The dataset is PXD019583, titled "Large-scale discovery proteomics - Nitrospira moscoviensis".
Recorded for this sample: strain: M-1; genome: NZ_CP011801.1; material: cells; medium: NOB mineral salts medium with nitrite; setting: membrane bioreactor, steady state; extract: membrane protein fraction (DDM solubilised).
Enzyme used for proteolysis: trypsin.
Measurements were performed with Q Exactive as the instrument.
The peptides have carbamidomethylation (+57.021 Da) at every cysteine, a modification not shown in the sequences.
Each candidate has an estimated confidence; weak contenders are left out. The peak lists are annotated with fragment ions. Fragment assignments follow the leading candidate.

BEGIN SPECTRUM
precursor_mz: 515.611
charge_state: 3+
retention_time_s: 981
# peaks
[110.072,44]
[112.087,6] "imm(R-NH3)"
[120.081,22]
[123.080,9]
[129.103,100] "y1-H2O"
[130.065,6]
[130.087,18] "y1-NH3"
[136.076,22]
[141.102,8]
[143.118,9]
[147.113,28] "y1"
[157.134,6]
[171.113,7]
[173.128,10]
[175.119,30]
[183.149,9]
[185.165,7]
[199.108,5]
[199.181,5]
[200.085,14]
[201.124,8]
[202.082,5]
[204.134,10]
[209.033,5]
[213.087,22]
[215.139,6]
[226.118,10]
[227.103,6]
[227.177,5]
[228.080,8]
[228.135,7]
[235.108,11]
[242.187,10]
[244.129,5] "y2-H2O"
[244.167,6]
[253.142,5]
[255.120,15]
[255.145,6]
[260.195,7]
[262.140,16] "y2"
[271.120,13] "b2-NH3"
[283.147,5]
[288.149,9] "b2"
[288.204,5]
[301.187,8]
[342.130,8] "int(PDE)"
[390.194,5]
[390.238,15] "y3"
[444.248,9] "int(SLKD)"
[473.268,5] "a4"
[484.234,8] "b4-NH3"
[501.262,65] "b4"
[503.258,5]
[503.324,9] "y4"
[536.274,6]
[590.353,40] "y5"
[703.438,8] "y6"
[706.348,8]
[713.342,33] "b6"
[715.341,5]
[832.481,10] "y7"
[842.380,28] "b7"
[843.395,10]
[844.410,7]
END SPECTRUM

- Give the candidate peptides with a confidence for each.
  #1 MRVNPDELSLKDK (prob. 0.99)